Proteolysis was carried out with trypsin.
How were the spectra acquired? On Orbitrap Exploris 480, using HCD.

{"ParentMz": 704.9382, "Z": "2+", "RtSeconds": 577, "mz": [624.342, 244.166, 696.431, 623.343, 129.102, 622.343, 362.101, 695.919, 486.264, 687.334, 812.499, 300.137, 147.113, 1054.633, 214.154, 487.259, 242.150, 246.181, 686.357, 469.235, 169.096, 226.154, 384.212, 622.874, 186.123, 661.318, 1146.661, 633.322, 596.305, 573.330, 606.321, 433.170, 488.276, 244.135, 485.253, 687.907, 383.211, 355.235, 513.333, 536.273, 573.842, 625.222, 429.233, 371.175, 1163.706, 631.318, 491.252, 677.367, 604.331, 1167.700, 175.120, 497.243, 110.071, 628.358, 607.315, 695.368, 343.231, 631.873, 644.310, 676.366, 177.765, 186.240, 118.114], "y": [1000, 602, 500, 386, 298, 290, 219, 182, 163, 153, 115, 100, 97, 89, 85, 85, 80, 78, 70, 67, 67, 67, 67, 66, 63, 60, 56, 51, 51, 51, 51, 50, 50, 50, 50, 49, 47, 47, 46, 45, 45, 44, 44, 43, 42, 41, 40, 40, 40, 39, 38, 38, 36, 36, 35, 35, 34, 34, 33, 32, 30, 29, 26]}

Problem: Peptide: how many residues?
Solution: Peptide length = 13 residues.

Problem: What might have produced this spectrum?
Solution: QLLNKGNKPAVVK
Assignment confidence: 99%

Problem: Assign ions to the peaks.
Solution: 147.113 [y1], 246.181 [y2], 513.333 [y5], 812.499 [y8], 1054.633 [y10], 1167.700 [y11], 242.150 [b2], 355.235 [b3], 1163.706 [b11], 631.873 [b12²⁺], 129.102 [y1-H2O], 1146.661 [b11-NH3], 573.842 [b11-NH3²⁺], 622.874 [b12-H2O²⁺], 214.154 [a2], 695.919 [precursor-H2O²⁺], 696.431 [precursor-NH3²⁺]

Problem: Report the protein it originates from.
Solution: ATP binding putative nickel incorporation protein (MMP0271, Q6M0J9, Methanococcus maripaludis), residues 22 to 34.

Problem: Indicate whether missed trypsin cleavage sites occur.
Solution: 1, after K5.